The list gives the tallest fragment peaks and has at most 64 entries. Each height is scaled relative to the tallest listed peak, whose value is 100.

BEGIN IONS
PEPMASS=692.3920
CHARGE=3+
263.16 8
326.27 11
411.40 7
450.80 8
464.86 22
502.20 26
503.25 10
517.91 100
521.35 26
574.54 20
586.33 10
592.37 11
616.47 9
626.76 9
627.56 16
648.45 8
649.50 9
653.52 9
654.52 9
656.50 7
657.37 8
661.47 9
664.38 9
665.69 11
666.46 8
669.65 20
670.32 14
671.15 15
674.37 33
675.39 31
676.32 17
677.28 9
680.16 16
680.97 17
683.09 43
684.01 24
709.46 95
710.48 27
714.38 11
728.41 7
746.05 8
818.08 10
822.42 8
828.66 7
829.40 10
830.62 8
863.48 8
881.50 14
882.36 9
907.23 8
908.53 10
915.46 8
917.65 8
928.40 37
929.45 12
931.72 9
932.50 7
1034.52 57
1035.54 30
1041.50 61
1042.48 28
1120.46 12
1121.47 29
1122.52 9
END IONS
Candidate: MVQQVQDVLPDIPAPAILK
Reliability: 90%
Formula: C94H159N23O27S | Theoretical neutral mass: 2074.1496 Da | Bond coverage: 8 of 18 | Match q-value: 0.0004 | Observed mass: 2074.154 Da
Fragment matches: y(7) at 709.46; y(8) +I at 822.42; y(10) +PD at 1034.52; y(10)^2 at 517.91; y(11)^2 +L at 574.54; b(5) at 586.33; b(6) +Q at 714.38; b(7) +D at 829.40; b(8) +V at 928.40; b(9) +L at 1041.50; b(9)^2 at 521.35; b(11)^2 +PD at 627.56; b(17)^2 at 908.53; y(7) M+1 at 710.48; b(8) M+1 at 929.45; y(10) M+1 at 1035.54; b(9) M+1 at 1042.48

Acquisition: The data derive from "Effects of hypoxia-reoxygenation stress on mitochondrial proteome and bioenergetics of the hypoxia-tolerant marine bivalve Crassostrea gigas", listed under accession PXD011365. Sample species: Magallana gigas. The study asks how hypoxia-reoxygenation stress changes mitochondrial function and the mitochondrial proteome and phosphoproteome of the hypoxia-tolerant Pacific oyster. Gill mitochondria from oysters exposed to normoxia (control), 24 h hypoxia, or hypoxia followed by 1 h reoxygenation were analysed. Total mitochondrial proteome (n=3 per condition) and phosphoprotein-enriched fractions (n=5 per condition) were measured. The sample: material: gill mitochondria; extract: phosphoprotein-enriched mitochondrial proteins. Protein cleavage by trypsin. Expect fragment mass errors of up to 0.5 m/z.